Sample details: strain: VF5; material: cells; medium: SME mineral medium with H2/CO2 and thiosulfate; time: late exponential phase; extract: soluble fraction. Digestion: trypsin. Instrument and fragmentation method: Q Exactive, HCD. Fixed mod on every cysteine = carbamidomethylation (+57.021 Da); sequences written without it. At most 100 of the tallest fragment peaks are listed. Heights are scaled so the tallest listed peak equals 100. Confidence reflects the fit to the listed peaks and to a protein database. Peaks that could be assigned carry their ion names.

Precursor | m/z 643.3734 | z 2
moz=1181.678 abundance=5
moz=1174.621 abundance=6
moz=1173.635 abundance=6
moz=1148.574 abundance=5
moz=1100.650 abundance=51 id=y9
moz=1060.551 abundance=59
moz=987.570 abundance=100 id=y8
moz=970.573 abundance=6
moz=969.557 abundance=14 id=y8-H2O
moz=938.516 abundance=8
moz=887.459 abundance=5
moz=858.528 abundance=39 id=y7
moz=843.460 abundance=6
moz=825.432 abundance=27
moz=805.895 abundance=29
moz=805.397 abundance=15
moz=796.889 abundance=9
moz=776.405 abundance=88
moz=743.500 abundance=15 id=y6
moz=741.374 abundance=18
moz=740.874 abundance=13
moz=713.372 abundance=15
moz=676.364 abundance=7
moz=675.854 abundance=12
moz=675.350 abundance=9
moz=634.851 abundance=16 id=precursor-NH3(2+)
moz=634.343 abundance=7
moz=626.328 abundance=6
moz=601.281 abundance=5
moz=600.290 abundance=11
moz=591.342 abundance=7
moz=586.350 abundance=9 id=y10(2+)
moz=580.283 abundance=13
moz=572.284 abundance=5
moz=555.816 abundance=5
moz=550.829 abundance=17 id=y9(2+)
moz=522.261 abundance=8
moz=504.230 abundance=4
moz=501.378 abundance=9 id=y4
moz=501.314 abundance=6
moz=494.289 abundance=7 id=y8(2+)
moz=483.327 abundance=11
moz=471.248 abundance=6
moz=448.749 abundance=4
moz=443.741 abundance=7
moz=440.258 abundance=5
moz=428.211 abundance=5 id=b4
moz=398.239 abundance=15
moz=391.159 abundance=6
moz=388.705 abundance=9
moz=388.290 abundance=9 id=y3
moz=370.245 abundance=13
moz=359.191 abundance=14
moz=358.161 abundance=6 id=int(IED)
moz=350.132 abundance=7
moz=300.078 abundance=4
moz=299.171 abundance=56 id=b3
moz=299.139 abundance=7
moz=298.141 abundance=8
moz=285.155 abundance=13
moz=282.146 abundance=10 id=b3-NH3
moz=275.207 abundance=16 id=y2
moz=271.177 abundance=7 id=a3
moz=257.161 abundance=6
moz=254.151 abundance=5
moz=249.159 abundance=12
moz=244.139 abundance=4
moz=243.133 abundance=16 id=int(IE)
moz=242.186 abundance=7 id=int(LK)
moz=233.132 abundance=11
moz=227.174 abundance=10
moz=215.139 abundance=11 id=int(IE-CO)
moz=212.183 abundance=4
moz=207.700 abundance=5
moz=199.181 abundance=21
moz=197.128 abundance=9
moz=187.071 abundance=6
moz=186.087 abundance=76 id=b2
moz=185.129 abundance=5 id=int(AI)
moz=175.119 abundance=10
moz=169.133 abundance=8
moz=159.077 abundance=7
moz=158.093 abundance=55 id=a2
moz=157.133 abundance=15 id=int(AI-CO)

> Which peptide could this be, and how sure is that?
NAIEDLELLKK (0.99)
Likely co-fragmented peptide: ILGGGLPVGAYGGR, 2+, precursor 643.86. Ions: y1 175.119, b2 227.174, b5 398.239, y6 580.283, y8 776.405, y12 1060.551, y13 1173.635